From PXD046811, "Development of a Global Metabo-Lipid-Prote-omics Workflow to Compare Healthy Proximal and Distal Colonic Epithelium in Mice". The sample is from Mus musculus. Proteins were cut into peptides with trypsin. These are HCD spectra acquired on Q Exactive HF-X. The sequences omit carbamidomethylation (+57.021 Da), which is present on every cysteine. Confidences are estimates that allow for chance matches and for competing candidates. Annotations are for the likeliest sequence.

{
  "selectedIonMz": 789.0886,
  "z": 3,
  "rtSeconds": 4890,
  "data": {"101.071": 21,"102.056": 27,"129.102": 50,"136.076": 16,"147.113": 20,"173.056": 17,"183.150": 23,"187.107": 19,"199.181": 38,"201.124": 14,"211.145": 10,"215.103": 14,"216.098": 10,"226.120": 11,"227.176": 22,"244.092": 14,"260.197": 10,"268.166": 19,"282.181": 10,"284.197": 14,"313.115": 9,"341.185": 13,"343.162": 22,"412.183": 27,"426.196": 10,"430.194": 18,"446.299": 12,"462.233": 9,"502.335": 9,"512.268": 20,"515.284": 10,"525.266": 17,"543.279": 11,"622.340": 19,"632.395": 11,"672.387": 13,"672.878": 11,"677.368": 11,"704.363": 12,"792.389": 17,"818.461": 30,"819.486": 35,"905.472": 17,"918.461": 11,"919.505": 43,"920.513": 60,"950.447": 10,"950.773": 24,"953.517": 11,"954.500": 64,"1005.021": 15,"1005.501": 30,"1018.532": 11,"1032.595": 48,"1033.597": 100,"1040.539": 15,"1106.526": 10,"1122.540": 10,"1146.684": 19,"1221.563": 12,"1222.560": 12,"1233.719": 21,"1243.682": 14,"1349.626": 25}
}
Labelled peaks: imm E 102.056 | y1-H2O 129.102 | y1 147.113 | b2 187.107 | b3-H2O 268.166 | y4 512.268 | y18++ 954.500 | y19++ 1005.021 | y20++ 1040.539
Peptide: VSVATPDVSLEASEGAVKLPHMK (90%)
Calculated mass: 2364.2359 Da | Error: +3.4 ppm | Explained intensity: 19%
Apparently also in the isolation window: VDQSILTGESVSVIK [z=2] - b2 215.103 | y2 260.197 | b3 343.162 | b4 430.194 | y4 446.299 | b5 543.279 | y6 632.395 | y8 818.461 | y9 919.505 | y10 1032.595